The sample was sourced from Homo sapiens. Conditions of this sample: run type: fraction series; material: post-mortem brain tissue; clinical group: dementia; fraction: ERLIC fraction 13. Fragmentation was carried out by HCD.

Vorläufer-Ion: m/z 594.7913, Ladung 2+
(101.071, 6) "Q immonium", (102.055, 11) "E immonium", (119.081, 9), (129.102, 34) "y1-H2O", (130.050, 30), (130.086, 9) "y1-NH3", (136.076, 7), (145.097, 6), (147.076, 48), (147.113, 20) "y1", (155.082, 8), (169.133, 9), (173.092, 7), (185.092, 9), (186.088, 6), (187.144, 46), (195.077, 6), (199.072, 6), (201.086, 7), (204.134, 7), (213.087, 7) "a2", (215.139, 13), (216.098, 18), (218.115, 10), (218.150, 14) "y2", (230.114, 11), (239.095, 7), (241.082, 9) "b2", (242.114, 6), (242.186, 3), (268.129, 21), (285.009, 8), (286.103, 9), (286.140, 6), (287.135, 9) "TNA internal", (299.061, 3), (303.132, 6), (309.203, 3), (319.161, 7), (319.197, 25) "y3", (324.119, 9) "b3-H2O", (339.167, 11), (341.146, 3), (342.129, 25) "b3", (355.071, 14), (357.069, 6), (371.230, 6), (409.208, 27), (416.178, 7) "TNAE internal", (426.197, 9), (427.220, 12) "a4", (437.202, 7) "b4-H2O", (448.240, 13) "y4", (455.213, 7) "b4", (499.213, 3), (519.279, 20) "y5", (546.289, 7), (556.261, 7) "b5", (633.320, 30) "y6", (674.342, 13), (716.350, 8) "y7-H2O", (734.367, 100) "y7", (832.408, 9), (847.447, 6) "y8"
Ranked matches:
* (-17.03)-QETITNAETAK [0.99]
Modified residues: cyclisation to pyroglutamate on the N-terminus; Calculated mass: 1187.5670 Da; Precursor mass error: +0.9 ppm; Cleavages seen: 9 of 10; Taxon: Homo sapiens